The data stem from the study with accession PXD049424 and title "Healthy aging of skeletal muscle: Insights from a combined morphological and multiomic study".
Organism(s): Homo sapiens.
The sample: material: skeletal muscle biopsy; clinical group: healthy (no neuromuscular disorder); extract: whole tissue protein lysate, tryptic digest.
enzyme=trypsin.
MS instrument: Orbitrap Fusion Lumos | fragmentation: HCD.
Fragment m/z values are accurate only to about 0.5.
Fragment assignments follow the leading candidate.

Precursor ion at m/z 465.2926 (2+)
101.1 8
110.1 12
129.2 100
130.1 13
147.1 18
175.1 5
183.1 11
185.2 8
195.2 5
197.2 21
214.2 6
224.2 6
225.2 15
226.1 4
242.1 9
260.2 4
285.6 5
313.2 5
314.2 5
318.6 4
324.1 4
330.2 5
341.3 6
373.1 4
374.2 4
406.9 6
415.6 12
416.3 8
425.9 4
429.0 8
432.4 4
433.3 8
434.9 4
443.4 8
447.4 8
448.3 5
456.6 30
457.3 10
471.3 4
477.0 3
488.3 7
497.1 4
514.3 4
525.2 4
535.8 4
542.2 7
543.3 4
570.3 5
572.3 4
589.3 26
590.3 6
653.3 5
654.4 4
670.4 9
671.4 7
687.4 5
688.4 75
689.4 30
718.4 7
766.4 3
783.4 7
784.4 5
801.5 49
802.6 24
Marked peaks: y1 at 147.1; y2 at 260.2; y3 at 374.2; y4 at 488.3; y5 at 589.3; y6 at 688.4; y7 at 801.5; b2 at 242.1; b3 at 341.3; b6 at 670.4; y1-H2O at 129.2; y4-NH3 at 471.3; y5-NH3 at 572.3; b2-H2O at 224.2; b2-NH3 at 225.2; b3-NH3 at 324.1; b6-NH3 at 653.3; b7-NH3 at 766.4; a1 at 101.1; a2 at 214.2; a3 at 313.2; parent-H2O++ at 456.6; y5 isotope at 590.3; y6 isotope at 689.4; y7 isotope at 802.6
Putative IDs: {"KIVTNNLK": "99%"}
Molecular formula: C41H76N12O12; Theoretical neutral mass: 928.5706 Da; Intensity explained: 64%; Cleavages seen: 7 of 7; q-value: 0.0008; Observed mass: 928.571 Da; Stretches of unproven order: none